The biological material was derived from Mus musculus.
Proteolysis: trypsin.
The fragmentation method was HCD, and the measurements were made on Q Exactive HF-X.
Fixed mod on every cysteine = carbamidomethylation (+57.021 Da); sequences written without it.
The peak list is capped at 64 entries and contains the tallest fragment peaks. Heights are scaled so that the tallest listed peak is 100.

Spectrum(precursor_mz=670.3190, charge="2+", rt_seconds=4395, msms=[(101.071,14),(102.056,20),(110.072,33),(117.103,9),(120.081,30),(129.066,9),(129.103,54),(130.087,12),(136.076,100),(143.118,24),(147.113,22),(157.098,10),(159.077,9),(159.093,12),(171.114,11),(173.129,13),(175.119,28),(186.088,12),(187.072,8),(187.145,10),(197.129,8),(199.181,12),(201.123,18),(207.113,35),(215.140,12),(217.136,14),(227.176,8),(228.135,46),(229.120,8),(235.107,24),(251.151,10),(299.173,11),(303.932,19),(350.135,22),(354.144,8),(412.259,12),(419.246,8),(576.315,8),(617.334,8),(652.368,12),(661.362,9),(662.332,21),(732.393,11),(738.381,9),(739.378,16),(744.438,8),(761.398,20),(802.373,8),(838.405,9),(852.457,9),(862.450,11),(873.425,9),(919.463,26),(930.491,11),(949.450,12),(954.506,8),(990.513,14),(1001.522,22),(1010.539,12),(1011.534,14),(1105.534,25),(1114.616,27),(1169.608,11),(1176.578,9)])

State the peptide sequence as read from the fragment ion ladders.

The precursor at m/z 670.3190, charge 2+, has a neutral mass of 1338.623 Da.

y-ion series, C-terminus onward, starting at 19.018 (water plus a proton):
y1 175.119: +156.101 = R
y3 419.246: +244.127 = a gap that may be F + P, or L/I + M (this step gives no order)
y5 662.332: +243.086 = a gap that may be D + Q, or E + N, or G + W (this step gives no order)
y6 761.398: +99.066 = V
y7 862.450: +101.052 = T
y8 919.463: +57.013 = G
y9 990.513: +71.050 = A
y10 1105.534: +115.021 = D
y11 1176.578: +71.044 = A
Mass difference, last y ion to MH+: 163.05 = Y

b ladder, read from the N-terminal end, beginning with a proton (1.007):
b2 235.107: +234.100 = a gap that may be A + Y, or F + S, or H + P (this step gives no order)
b3 350.135: +115.028 = D

From these steps alone: YADAGTV<243.086><244.127>R.

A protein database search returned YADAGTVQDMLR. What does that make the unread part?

243.086 = QD (calculated 243.086)
244.127 = ML (calculated 244.125)
Peptide mass: 1338.624 Da (calculated).

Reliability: 0.99
Peak assignments: 101.07 = Imm-Q, 136.08 = Imm-Y, 175.12 = y1, 207.11 = a2, 235.11 = b2, 350.14 = b3, 419.25 = y3, 662.33 = y5, 761.40 = y6, 862.45 = y7, 919.46 = y8, 990.51 = y9, 1105.53 = y10, 1176.58 = y11